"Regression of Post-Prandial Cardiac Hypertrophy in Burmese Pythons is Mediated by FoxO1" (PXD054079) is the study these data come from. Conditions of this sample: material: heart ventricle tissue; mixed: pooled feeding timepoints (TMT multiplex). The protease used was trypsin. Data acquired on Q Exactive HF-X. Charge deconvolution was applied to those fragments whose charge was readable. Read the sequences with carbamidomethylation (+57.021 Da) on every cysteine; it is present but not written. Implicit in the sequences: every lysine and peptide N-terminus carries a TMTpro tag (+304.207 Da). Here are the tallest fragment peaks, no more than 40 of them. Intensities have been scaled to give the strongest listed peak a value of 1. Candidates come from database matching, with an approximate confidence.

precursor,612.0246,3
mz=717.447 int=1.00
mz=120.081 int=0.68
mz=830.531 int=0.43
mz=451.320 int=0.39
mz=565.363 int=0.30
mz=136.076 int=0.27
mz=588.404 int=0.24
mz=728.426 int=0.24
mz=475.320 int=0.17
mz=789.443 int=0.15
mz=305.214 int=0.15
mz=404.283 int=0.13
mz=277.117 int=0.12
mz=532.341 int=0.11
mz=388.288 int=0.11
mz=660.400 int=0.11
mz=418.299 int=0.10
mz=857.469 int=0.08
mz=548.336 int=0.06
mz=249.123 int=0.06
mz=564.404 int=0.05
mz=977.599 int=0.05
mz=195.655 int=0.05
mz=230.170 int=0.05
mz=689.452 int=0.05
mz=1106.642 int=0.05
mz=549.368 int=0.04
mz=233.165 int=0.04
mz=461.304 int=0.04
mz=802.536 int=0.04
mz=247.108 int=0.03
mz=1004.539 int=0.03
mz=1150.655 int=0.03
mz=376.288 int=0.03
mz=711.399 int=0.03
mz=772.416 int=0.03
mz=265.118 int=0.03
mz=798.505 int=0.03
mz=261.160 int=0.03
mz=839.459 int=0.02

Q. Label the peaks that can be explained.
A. y1+ = 451.320 | y2+ = 565.363 | y3+ = 728.426 | y4+ = 857.469 | y5+ = 1004.539 | b1+ = 404.283 | b2+ = 475.320 | b3+ = 588.404 | b4+ = 717.447 | b5+ = 830.531 | b6+ = 977.599 | b7+ = 1106.642 | y2-NH3+ = 548.336 | y3-NH3+ = 711.399 | y4-H2O+ = 839.459 | a1+ = 376.288 | a4+ = 689.452 | a5+ = 802.536 | internal IF-CO = 233.165 | internal FE-CO = 249.123 | internal IF = 261.160 | internal FE = 277.117 | imm(F) = 120.081 | imm(Y) = 136.076 | whole tag = 305.214

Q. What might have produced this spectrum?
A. VALEIFEYNK (near certain, 99%)

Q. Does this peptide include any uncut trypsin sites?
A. No site was missed.

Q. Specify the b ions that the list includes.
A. b1, b2, b3, b4, b5, b6 and b7.

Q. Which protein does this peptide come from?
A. Large ribosomal subunit protein mL39 (MRPL39, A0A9F2RC17), residues 217 to 226.

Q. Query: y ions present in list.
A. y1, y2, y3, y4 and y5.